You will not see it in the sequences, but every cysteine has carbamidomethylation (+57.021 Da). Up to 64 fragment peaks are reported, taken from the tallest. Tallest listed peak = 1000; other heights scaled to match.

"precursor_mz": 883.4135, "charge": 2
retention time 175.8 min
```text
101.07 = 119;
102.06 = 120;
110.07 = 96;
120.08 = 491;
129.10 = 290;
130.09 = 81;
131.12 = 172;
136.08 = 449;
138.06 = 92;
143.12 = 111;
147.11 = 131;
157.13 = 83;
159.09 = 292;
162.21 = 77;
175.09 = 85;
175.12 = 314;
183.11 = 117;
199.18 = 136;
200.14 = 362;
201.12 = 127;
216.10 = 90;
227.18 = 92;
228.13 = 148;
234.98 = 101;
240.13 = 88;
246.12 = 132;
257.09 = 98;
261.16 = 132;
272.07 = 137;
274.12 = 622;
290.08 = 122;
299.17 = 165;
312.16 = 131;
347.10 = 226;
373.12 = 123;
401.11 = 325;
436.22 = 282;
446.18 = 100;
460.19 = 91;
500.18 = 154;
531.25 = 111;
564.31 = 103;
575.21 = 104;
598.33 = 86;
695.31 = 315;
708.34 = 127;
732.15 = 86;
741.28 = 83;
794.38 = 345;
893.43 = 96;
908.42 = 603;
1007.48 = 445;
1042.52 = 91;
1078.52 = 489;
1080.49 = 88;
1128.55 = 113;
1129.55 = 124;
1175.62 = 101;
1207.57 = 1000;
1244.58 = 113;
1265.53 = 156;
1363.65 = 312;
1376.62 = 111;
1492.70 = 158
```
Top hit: LCEGVEAVNVCVSSSR
Assignment confidence: 99%
Lower-ranked matches: none found
Modified residues: only the fixed ones
Molecular formula: C70H120N22O27S2
Monoisotopic mass: 1764.8135 Da
Error: -0.6 ppm
Intensity explained: 47%
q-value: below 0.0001
Protein: Keratin, type II cuticular Hb3 (KRT83, P78385)
Position in protein: 422-437
Taxon: Homo sapiens
Neutral mass: 1764.812 Da
Order taken from the database: L1-C2, C11-V12
What each peak is:
```text
101.07 = 119 [none];
102.06 = 120 [imm E];
110.07 = 96 [none];
120.08 = 491 [none];
129.10 = 290 [none];
130.09 = 81 [none];
131.12 = 172 [none];
136.08 = 449 [none];
138.06 = 92 [none];
143.12 = 111 [none];
147.11 = 131 [none];
157.13 = 83 [none];
159.09 = 292 [none];
162.21 = 77 [none];
175.09 = 85 [none];
175.12 = 314 [y1];
183.11 = 117 [none];
199.18 = 136 [none];
200.14 = 362 [none];
201.12 = 127 [none];
216.10 = 90 [none];
227.18 = 92 [none];
228.13 = 148 [none];
234.98 = 101 [none];
240.13 = 88 [none];
246.12 = 132 [a2];
257.09 = 98 [none];
261.16 = 132 [none];
272.07 = 137 [internal CE-H2O];
274.12 = 622 [b2];
290.08 = 122 [internal CE];
299.17 = 165 [none];
312.16 = 131 [none];
347.10 = 226 [internal CEG];
373.12 = 123 [none];
401.11 = 325 [none];
436.22 = 282 [y4];
446.18 = 100 [none];
460.19 = 91 [b4];
500.18 = 154 [none];
531.25 = 111 [y10-NH3²⁺];
564.31 = 103 [none];
575.21 = 104 [none];
598.33 = 86 [none];
695.31 = 315 [y6];
708.34 = 127 [none];
732.15 = 86 [none];
741.28 = 83 [none];
794.38 = 345 [y7];
893.43 = 96 [none];
908.42 = 603 [y8];
1007.48 = 445 [y9];
1042.52 = 91 [none];
1078.52 = 489 [y10];
1080.49 = 88 [none];
1128.55 = 113 [none];
1129.55 = 124 [none];
1175.62 = 101 [none];
1207.57 = 1000 [y11];
1244.58 = 113 [none];
1265.53 = 156 [none];
1363.65 = 312 [y13];
1376.62 = 111 [none];
1492.70 = 158 [y14]
```

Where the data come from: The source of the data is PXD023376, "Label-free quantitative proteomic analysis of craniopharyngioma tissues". Origin (species): Homo sapiens. Sample conditions: material: tumor tissue; clinical group: adamantinomatous craniopharyngioma. Digestion of the proteins employed trypsin. The fragmentation method was HCD, and the measurements were made on Q Exactive Plus.